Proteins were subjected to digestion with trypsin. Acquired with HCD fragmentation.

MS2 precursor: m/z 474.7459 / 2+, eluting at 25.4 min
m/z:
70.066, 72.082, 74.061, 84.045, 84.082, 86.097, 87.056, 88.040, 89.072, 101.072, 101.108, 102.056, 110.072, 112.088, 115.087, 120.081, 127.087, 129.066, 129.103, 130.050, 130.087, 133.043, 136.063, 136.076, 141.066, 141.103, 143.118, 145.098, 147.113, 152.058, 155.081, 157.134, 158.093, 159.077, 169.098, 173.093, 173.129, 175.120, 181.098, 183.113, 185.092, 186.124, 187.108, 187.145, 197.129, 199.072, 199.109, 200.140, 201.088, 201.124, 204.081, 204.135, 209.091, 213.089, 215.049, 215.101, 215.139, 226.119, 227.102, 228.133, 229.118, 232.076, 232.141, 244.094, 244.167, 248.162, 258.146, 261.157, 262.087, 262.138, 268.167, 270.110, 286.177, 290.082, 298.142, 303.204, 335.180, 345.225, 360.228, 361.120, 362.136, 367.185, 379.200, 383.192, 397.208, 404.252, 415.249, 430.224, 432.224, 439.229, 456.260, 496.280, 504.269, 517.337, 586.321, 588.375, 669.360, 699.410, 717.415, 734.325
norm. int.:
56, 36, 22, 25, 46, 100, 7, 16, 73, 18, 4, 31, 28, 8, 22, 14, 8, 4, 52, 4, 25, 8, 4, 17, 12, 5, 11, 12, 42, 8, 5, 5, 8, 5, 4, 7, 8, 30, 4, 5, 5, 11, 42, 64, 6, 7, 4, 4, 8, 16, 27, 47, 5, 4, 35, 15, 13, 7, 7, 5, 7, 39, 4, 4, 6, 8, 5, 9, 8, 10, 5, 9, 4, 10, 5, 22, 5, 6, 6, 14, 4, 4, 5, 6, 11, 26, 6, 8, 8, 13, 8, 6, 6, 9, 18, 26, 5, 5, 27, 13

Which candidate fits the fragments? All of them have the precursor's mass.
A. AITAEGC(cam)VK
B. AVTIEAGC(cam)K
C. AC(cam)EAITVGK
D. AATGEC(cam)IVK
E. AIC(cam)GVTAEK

Option: C; peptide: AC(cam)EAITVGK. Tally of matched b and y ions: 3 for A, 2 for B, 10 for C, 2 for D and 2 for E.

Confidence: very high, 99%
Peak assignments:
- imm V, 72.082
- imm T, 74.061
- imm E-18, 84.045
- imm K-17, 84.082
- imm L/I, 86.097
- imm K, 101.108
- imm E, 102.056
- y1-18, 129.103
- y1-17, 130.087
- imm C(cam), 133.043
- y1, 147.113
- y2-18, 186.124
- y2-17, 187.108
- a2, 204.081
- y2, 204.135
- b2, 232.076
- internal TVG, 258.146
- y3-17, 286.177
- y3, 303.204
- b3, 361.120
- y4, 404.252
- y8-18^2, 430.224
- y8^2, 439.229
- y5, 517.337
- y6, 588.375
- y7-18, 699.410
- y7, 717.415